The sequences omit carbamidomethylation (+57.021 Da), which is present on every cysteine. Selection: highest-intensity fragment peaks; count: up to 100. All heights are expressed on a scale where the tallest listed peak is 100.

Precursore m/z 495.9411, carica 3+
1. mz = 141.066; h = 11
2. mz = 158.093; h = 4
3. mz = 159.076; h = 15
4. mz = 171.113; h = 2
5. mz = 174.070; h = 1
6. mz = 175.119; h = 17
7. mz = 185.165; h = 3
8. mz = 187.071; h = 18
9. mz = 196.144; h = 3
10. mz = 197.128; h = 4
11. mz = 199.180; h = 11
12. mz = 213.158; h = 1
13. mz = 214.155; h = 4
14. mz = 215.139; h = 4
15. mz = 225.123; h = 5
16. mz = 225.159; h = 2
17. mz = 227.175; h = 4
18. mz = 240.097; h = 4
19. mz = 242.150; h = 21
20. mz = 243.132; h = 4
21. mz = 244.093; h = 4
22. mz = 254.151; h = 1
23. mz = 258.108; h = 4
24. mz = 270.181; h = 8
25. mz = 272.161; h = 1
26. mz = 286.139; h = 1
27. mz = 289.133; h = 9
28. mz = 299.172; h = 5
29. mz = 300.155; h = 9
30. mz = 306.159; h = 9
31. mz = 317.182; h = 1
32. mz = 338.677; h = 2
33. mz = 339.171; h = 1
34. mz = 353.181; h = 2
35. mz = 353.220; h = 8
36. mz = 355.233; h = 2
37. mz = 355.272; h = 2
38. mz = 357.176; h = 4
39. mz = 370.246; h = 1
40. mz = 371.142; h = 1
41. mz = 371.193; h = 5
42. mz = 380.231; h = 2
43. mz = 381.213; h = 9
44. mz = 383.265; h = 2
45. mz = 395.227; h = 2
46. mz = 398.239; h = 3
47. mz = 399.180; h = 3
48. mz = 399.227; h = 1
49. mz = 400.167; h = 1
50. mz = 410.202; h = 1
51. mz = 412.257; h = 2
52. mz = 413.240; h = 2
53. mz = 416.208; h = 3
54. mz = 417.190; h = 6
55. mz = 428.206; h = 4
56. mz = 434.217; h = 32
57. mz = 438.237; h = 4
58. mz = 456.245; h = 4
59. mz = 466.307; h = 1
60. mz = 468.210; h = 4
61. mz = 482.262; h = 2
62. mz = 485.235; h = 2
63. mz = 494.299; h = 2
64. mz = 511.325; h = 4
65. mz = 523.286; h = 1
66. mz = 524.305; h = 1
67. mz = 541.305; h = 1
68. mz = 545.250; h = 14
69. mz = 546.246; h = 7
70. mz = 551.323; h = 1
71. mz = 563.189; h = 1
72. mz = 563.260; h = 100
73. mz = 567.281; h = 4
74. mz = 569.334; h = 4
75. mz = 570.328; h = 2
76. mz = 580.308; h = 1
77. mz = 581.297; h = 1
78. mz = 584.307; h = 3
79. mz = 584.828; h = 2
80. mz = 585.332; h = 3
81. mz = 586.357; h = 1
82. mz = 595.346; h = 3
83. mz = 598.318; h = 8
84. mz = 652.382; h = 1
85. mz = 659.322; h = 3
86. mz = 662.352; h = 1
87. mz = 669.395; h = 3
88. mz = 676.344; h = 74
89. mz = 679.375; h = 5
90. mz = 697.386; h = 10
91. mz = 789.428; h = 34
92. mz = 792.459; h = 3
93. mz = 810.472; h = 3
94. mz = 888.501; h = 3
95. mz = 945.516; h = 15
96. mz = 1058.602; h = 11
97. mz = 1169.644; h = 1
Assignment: GELQLGVLIEQMR
Conf.: confident, 99%
Not ruled out: none
Modified residues: none
Molecular formula: C64H112N18O20S
Calculated monoisotopic mass: 1484.8021 Da
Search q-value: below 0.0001
Measured neutral mass: 1484.801 Da
Assigned peaks:
- y1-NH3, 158.09
- a2, 159.08
- internal LG, 171.11
- y1, 175.12
- internal VL-CO, 185.17
- b2, 187.07
- internal LI-CO, 199.18
- internal VL, 213.16
- internal LQ-CO, 214.16
- internal EL-CO, 215.14
- internal EL-H2O, 225.12
- internal LI, 227.18
- internal EQ-H2O, 240.10
- internal LQ, 242.15
- internal EL, 243.13
- internal EQ, 258.11
- internal LGV, 270.18
- a3, 272.16
- y2-NH3, 289.13
- internal QLG, 299.17
- b3, 300.16
- y2, 306.16
- y5^2+, 338.68
- internal ELQ-H2O, 353.18
- internal LQL, 355.23
- internal ELQ, 371.19
- internal LGVL, 383.27
- internal QLGV, 398.24
- b4-H2O, 410.20
- internal LQLG, 412.26
- y3-H2O, 416.21
- y3-NH3, 417.19
- y3, 434.22
- b5-H2O, 523.29
- y4-H2O, 545.25
- y4, 563.26
- a6, 570.33
- b6-H2O, 580.31
- b6-NH3, 581.30
- y10-H2O^2+, 584.83
- b6, 598.32
- y5-NH3, 659.32
- a7, 669.40
- y5, 676.34
- b7-H2O, 679.38
- b7, 697.39
- y6, 789.43
- b8-H2O, 792.46
- b8, 810.47
- y7, 888.50
- y8, 945.52
- y9, 1058.60
- y10-NH3, 1169.64

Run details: Digested with trypsin. Peptide fragmentation: HCD.